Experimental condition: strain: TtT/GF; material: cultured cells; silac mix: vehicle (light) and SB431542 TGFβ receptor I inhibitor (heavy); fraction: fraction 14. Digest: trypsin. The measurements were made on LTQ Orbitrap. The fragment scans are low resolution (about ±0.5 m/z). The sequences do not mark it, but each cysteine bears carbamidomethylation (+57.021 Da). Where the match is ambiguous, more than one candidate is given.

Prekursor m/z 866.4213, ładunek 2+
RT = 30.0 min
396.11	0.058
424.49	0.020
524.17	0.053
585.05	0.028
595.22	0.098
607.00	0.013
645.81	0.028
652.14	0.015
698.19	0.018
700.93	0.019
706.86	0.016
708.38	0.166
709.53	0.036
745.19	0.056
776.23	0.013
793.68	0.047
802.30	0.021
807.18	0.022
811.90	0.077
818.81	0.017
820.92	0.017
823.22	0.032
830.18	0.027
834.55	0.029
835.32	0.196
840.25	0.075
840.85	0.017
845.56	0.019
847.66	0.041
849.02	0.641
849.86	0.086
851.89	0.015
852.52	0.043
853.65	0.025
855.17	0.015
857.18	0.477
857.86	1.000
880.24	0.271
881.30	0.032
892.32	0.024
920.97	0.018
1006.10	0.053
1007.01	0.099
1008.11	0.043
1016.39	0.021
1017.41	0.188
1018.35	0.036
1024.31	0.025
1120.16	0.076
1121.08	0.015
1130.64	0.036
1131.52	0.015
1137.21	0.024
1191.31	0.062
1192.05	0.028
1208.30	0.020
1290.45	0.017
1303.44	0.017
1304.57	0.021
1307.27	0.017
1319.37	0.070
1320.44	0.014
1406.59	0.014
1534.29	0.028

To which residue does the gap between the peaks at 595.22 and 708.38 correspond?
The residue mass of leucine or isoleucine (L/I) is 113.08, which matches the gap of 113.16.

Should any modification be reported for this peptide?
Modified: yes (a heavy SILAC label on R15).

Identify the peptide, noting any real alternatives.
QNAQCLHGDIAQSQR(+6), 99%

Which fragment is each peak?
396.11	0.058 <y3>
424.49	0.020 <?>
524.17	0.053 <y4>
585.05	0.028 <b5-NH3>
595.22	0.098 <y5>
607.00	0.013 <?>
645.81	0.028 <y11²⁺>
652.14	0.015 <?>
698.19	0.018 <b6-NH3>
700.93	0.019 <?>
706.86	0.016 <?>
708.38	0.166 <y6>
709.53	0.036 <y6 iso1>
745.19	0.056 <y13²⁺>
776.23	0.013 <?>
793.68	0.047 <?>
802.30	0.021 <y14²⁺>
807.18	0.022 <?>
811.90	0.077 <?>
818.81	0.017 <?>
820.92	0.017 <?>
823.22	0.032 <y7>
830.18	0.027 <?>
834.55	0.029 <?>
835.32	0.196 <b7-NH3>
840.25	0.075 <?>
840.85	0.017 <?>
845.56	0.019 <?>
847.66	0.041 <?>
849.02	0.641 <?>
849.86	0.086 <?>
851.89	0.015 <?>
852.52	0.043 <?>
853.65	0.025 <?>
855.17	0.015 <?>
857.18	0.477 <?>
857.86	1.000 <prec-H2O²⁺>
880.24	0.271 <y8>
881.30	0.032 <?>
892.32	0.024 <b8-NH3>
920.97	0.018 <?>
1006.10	0.053 <?>
1007.01	0.099 <?>
1008.11	0.043 <?>
1016.39	0.021 <?>
1017.41	0.188 <y9>
1018.35	0.036 <y9 iso1>
1024.31	0.025 <b9>
1120.16	0.076 <?>
1121.08	0.015 <?>
1130.64	0.036 <y10>
1131.52	0.015 <y10 iso1>
1137.21	0.024 <?>
1191.31	0.062 <?>
1192.05	0.028 <?>
1208.30	0.020 <?>
1290.45	0.017 <?>
1303.44	0.017 <?>
1304.57	0.021 <?>
1307.27	0.017 <?>
1319.37	0.070 <?>
1320.44	0.014 <?>
1406.59	0.014 <?>
1534.29	0.028 <?>

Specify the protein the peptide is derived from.
ATP-dependent RNA helicase DDX50 (Ddx50, Q99MJ9), residues 410 to 424.

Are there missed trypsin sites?
Count: 0.